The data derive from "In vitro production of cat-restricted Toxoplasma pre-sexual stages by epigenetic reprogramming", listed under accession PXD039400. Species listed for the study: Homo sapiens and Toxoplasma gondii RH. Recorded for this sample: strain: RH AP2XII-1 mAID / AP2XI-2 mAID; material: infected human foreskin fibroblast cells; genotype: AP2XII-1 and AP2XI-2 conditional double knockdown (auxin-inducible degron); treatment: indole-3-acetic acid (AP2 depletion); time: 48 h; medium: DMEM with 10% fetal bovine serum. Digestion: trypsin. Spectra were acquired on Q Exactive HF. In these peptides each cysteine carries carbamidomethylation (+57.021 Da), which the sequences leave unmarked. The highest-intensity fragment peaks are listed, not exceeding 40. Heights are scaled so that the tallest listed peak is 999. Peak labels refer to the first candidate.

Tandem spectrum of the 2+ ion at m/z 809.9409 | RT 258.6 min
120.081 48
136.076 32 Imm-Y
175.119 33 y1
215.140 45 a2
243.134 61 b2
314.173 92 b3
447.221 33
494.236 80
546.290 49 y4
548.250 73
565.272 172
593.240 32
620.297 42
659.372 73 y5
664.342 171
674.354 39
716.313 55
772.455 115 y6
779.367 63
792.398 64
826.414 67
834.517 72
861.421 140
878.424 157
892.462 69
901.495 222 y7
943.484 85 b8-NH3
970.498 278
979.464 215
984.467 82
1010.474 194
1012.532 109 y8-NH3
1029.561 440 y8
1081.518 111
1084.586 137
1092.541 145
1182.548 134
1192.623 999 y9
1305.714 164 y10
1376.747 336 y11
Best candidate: IEALYQELLEIER
P(correct): 0.99
Formula: C73H119N17O24
Calculated monoisotopic mass: 1617.8614 Da
Precursor mass error: +3.6 ppm
Explained intensity: 52%
Protein: SNF2/RAD54 helicase family protein (BN1205_067440, V4ZFK2)